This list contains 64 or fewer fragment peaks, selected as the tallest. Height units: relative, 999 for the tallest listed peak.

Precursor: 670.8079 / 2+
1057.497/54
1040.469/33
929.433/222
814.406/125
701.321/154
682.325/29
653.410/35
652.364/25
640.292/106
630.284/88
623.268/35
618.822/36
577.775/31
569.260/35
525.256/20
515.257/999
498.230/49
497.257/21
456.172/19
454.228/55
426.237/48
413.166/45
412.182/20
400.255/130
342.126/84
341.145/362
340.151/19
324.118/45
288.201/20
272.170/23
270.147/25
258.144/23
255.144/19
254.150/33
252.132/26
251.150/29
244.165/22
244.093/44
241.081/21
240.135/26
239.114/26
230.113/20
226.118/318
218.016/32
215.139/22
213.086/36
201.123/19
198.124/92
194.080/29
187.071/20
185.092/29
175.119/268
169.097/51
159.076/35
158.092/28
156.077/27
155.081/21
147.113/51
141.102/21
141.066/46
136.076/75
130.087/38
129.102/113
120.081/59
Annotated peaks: 515.257 (y4) | 341.145 (internal-DPQ) | 226.118 (internal-PQ) | 175.119 (y1) | 929.433 (y8) | 701.321 (y6) | 814.406 (y7) | 640.292 (b6) | 198.124 (internal-PQ-CO) | 630.284 (y5) | 454.228 (internal-PQDL) | 1057.497 (y9) | 498.230 (y4-NH3) | 244.093 (internal-QD) | 213.086 (internal-DP) | 623.268 (b6-NH3) | 569.260 (y10-NH3(2+)) | 159.076 (a2) | 1040.469 (y9-NH3) | 577.775 (y10(2+)) | 185.092 (internal-DP-CO) | 158.092 (y1-NH3) | 187.071 (b2) | 412.182 (b4) | 456.172 (internal-DPQD)
Proposed sequence: ADPQDLADPQDR
Probability: 0.99
PTMs: none
Chemical formula: C54H85N17O23
Calculated monoisotopic mass: 1339.6004 Da
Share of listed intensity explained: 69%
Bonds covered: 8 of 11
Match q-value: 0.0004
Protein: Germ cell nuclear acidic protein (Gcna, A0A1D9BZF0)
Location: 435-446

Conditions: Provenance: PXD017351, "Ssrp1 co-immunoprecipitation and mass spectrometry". Sample: Mus musculus. The study asks how the histone H2A/H2B chaperone FACT silences endogenous retroviruses in mouse embryonic stem cells. To find Ssrp1 interaction partners, HA-tagged Ssrp1 was immunoprecipitated from mouse embryonic stem cells and compared with cells expressing the HA tag alone. Conditions of this sample: strain: E14 embryonic stem cells; material: cells; treatment: control: 3HA tag only (empty pCAG-3HA); extract: anti-HA immunoprecipitation. Protease used: trypsin. Measured on Q Exactive (HCD).